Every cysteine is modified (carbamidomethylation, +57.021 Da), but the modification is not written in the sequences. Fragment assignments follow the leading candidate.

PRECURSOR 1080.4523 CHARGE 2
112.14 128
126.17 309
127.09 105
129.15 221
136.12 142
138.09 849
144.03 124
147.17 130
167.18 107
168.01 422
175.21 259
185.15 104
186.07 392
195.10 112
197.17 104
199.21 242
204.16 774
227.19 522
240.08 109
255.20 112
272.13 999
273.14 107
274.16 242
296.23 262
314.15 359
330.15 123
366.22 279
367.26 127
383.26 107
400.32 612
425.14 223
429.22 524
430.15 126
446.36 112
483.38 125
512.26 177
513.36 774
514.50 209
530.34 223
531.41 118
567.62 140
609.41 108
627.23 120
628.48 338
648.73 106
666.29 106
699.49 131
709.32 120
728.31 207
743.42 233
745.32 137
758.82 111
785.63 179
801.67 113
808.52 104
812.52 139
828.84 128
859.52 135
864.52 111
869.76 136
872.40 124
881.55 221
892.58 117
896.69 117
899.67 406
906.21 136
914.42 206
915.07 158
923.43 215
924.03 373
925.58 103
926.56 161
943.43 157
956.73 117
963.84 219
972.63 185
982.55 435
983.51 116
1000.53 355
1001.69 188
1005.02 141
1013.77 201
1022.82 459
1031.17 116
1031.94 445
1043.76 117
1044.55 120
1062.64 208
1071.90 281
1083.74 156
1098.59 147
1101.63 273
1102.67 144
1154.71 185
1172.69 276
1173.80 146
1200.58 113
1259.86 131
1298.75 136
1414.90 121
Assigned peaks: 175.21 [y1] | 272.13 [y2] | 400.32 [y3] | 513.36 [y4] | 628.48 [y5] | 743.42 [y6] | 1098.59 [y9] | 859.52 [y16^2] | 924.03 [y17^2] | 972.63 [y18^2] | 314.15 [b3] | 530.34 [b5] | 255.20 [y2-NH3] | 383.26 [y3-NH3] | 812.52 [y7-H3PO4] | 1000.53 [y9-H3PO4] | 1101.63 [y10-H3PO4] | 1172.69 [y11-H3PO4] | 296.23 [b3-H2O] | 425.14 [b4-H2O] | 512.26 [b5-H2O] | 627.23 [b6-H2O] | 728.31 [b7-H2O] | 872.40 [b9-H2O] | 943.43 [b10-H2O] | 1031.94 [precursor-H3PO4^2] | 514.50 [y4 isotope] | 1001.69 [y9-H3PO4 isotope] | 1102.67 [y10-H3PO4 isotope] | 1173.80 [y11-H3PO4 isotope]
Top candidate: ESPESDTGSATTSS(ph)DDIKPR, probable; else ESPESDTGSATTS(ph)SDDIKPR, outside chance
Positional isomers that this scan does not fully resolve.
Modified residues: phosphorylation on S14; Molecular formula: C82H135N24O42P; Theoretical neutral mass: 2158.8903 Da; Error: -0.1 ppm; Source protein: BTB/POZ domain-containing protein 8 (BTBD8, Q5XKL5); Location: 1246-1265; Observed mass: 2158.890 Da

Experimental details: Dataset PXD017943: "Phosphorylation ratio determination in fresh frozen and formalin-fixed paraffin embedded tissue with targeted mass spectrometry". Sample: Homo sapiens. The sample: material: fresh frozen brain tissue; clinical group: normal brain. The data come from Orbitrap Fusion Lumos. MS2 resolution: low (0.5 m/z tolerance).